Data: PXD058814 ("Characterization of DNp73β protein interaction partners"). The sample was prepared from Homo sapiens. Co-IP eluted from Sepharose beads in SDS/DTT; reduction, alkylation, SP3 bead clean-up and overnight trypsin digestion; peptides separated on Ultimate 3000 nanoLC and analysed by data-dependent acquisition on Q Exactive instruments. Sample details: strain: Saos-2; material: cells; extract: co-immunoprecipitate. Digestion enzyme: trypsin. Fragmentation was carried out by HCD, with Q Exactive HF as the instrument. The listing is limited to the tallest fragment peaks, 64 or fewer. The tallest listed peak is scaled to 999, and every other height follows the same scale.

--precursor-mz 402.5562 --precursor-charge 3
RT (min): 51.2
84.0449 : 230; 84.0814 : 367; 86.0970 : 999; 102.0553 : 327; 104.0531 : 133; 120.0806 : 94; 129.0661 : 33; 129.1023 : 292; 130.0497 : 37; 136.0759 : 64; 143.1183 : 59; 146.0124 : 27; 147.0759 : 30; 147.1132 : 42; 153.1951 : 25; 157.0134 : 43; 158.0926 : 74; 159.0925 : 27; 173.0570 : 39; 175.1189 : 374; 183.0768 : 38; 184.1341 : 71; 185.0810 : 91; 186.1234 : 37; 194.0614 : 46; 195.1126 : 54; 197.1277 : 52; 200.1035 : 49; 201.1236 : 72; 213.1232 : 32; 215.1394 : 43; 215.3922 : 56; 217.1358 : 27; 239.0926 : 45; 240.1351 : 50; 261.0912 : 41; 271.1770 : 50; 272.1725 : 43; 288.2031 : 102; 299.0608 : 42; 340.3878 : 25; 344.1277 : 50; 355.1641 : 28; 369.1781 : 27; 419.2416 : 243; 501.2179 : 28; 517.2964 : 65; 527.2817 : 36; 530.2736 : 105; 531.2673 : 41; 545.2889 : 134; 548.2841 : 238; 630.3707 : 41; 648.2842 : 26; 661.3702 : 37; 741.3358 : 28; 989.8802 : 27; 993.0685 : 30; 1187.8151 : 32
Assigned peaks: 86.0970 = imm(L/I); 175.1189 = y1; 84.0814 = imm(K-NH3); 102.0553 = imm(E); 419.2416 = y3; 548.2841 = y4; 84.0449 = imm(E-H2O); 545.2889 = b5; 104.0531 = imm(M); 530.2736 = y4-H2O; 288.2031 = y2; 158.0926 = y1-NH3; 201.1236 = IS internal; 517.2964 = a5; 271.1770 = y2-NH3; 261.0912 = EM internal; 661.3702 = y5; 527.2817 = b5-H2O
Hits:
* KISSELEMLR, probability 0.99
Modifications: none
Molecular formula: C51H92N14O17S
Theoretical neutral mass: 1204.6486 Da
Mass error: -1.5 ppm
Matched intensity: 65%
Cleavages seen: 5 of 9
Protein match: Leucine zipper protein 1 (LUZP1, Q86V48)
Position in protein: 150-159
Species: Homo sapiens